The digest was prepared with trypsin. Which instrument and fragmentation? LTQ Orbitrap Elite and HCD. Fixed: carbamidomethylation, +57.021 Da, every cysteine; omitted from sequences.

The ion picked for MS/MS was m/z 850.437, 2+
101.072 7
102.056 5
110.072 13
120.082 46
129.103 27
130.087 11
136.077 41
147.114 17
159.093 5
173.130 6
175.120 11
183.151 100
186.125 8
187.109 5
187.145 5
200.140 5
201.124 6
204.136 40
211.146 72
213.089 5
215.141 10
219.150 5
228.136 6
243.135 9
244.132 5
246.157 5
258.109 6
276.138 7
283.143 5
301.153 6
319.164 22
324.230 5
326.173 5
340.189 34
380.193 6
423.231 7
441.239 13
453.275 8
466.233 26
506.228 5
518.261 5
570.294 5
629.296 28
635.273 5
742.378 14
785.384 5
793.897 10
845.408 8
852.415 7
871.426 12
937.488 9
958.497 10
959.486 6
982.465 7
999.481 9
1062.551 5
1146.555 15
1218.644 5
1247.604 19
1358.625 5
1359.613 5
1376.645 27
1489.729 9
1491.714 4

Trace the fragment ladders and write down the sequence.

Precursor m/z 850.437 at 2+ works out to 1698.859 Da neutral mass.

y ions read from the C-terminal end; the starting point is water plus a proton (19.018):
y1 147.114: +128.096 = K
y2 204.136: +57.022 = G
y3 319.164: +115.028 = D
y4 466.233: +147.069 = F
y5 629.296: +163.063 = Y
y6 742.378: +113.082 = L/I
y7 871.426: +129.048 = E
y8 999.481: +128.055 = Q
y9 1146.555: +147.074 = F
y10 1247.604: +101.049 = T
y11 1376.645: +129.041 = E
y12 1489.729: +113.084 = L/I
Intact peptide (MH+) less the final y ion: 210.14 = tentatively L/I + P, order unknown

The b series is read from the N-terminus and starts from a proton (1.007):
b2 211.146: +210.139 = tentatively L/I + P, order unknown
b3 324.230: +113.084 = L/I
b4 453.275: +129.045 = E
b? 958.497: +505.222 = an unread stretch

These singly charged ions give only part of the sequence: {210.139}LETFQELYFDGK. Mass does not tell L from I, so L stands for either.

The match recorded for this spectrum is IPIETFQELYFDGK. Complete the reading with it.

IP accounts for the 210.139 gap (calc. 210.137).
The peptide's calculated mass is 1698.850 Da.

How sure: confident
Marked peaks: Imm-Q at 101.07; Imm-E at 102.06; Imm-F at 120.08; y1-18 at 129.10; y1-17 at 130.09; Imm-Y at 136.08; y1 at 147.11; a2 at 183.15; y2-18 at 186.13; y2-17 at 187.11; y2 at 204.14; b2 at 211.15; int IE-28 at 215.14; int IE at 243.14; int QE at 258.11; int FQ at 276.14; y3-18 at 301.15; y3 at 319.16; b3 at 324.23; int PIE at 340.19; int PIET at 441.24; b4 at 453.28; y4 at 466.23; int ETFQ at 506.23; int FQEL at 518.26; y5 at 629.30; y6 at 742.38; y13-17(2+) at 785.38; y13(2+) at 793.90; y7 at 871.43; b8 at 958.50; y8-17 at 982.47; y8 at 999.48; y9 at 1146.56; y10 at 1247.60; y11-18 at 1358.63; y11-17 at 1359.61; y11 at 1376.65; y12 at 1489.73